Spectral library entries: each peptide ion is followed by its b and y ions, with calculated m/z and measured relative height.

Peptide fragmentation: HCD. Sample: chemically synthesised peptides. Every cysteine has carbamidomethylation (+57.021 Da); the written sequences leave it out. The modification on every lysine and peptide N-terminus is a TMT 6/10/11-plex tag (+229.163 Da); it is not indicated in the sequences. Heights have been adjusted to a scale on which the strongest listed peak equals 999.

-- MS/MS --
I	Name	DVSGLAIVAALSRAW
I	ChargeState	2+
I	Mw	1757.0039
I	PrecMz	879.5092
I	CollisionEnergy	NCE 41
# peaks
205.097:170 = y1+
276.134:80 = y2+
345.197:999 = b1+
432.235:70 = y3+
444.266:240 = b2+
519.267:60 = y4+
531.298:210 = b3+
588.319:320 = b4+
632.352:60 = y5+
701.403:470 = b5+
703.389:40 = y6+
741.946:140 = b13++
772.440:639 = b6+
774.426:130 = y7+
777.464:60 = b14++
873.494:150 = y8+
885.524:420 = b7+
984.593:120 = b8+
986.578:90 = y9+
1055.630:70 = b9+
1057.615:130 = y10+
1126.667:60 = b10+
1227.721:110 = y12+
1314.753:120 = y13+
1413.821:170 = y14+

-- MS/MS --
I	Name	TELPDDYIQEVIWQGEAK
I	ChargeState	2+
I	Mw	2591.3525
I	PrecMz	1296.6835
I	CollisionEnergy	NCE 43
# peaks
331.218:290 = b1+
376.276:180 = y1+
447.313:220 = y2+
460.260:999 = b2+
573.345:420 = b3+
576.355:70 = y3+
633.377:160 = y4+
761.435:100 = y5+
785.424:140 = b5+
900.451:529 = b6+
947.515:140 = y6+
1063.515:170 = b7+
1176.599:60 = b8+
1433.700:60 = b10+

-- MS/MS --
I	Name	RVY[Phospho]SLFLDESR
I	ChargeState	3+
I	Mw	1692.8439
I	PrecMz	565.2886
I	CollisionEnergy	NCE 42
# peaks
175.119:460 = y1+
193.639:260 = b1++
243.174:80 = b2++
262.151:999 = y2+
310.156:10 = y5++
364.688:240 = b3++
386.271:90 = b1+
391.194:669 = y3+
408.204:350 = b4++
464.746:460 = b5++
485.340:30 = b2+
506.221:450 = y4+
538.281:290 = b6++
594.823:40 = b7++
619.305:430 = y5+
652.336:280 = b8++
716.857:30 = b9++
728.369:30 = b3+
766.373:280 = y6+
815.401:110 = b4+
879.457:50 = y7+
928.485:150 = b5+
966.489:40 = y8+
1075.554:90 = b6+
1209.519:20 = y9+
1303.665:20 = b8+
1308.587:10 = y10+

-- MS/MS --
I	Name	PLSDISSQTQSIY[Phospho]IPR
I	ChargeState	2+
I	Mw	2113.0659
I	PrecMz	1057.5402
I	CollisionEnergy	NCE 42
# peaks
175.119:430 = y1+
272.172:639 = y2+
327.223:50 = b1+
385.256:110 = y3+
440.307:330 = b2+
527.339:140 = b3+
628.285:100 = y4+
642.366:999 = b4+
755.450:230 = b5+
828.402:160 = y6+
842.482:170 = b6+
929.514:70 = b7+
1057.573:230 = b8+
1158.620:70 = b9+
1472.714:60 = y12+